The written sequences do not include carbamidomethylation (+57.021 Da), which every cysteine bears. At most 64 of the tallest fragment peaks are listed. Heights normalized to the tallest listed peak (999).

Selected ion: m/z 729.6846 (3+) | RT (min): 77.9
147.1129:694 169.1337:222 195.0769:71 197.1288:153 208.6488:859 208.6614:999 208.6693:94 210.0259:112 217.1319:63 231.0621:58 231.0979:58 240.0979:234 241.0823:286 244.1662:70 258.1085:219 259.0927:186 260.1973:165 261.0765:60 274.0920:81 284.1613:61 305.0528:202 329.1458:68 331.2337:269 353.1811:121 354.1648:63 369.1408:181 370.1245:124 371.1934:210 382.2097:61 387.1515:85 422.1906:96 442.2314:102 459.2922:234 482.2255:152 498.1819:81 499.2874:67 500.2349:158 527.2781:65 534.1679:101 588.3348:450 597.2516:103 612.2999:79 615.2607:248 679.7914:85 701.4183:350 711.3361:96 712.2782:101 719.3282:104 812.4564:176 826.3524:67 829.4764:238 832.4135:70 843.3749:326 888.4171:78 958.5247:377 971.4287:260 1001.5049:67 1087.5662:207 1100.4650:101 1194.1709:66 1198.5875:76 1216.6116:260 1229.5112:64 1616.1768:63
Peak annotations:
y1 +K: 147.1129
y2 +I: 260.1973
y3 +A: 331.2337
y4 +Q: 459.2922
y5 +E: 588.3348
y6 +L: 701.4183
y7 +Q: 829.4764
y8 +E: 958.5247
y9 +E: 1087.5662
y10 +E: 1216.6116
b2 +PV: 197.1288
b3 +S: 284.1613
b4 +S: 371.1934
b5 +E: 500.2349
b6 +D: 615.2607
b8 +DL: 843.3749
b9 +Q: 971.4287
b10 +E: 1100.4650
b11 +E: 1229.5112
y7-NH3: 812.4564
y10-H2O: 1198.5875
b4-H2O: 353.1811
b5-H2O: 482.2255
b6-H2O: 597.2516
b7-H2O: 712.2782
a2: 169.1337
int DD: 231.0621
int EE-CO: 231.0979
int QE-H2O: 240.0979
int EE-H2O: 241.0823
int QE: 258.1085
int EE: 259.0927
int EQA: 329.1458
int QEE-H2O: 369.1408
int QEE: 387.1515
int LEQA: 442.2314
Candidates, best first: {"PVSSEDDLQEEEQLEQAIK": 0.99}
PTMs: none | Elemental formula: C91H147N23O39 | Explained intensity: 64% | Bond coverage: 16 of 18 | Source protein: Secretogranin-2 (Scg2, Q03517) | Position in protein: 530-548 | Taxon: Mus musculus | Observed mass: 2186.032 Da | Cleavage: one end was not made by the enzyme | Residues the ladder does not order: P1-V2, D7-L8

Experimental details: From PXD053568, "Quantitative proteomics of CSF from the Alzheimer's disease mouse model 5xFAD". The sample was prepared from Mus musculus. The sample: material: cerebrospinal fluid. Protease for the digest: trypsin. Which instrument and fragmentation? Q Exactive HF and HCD.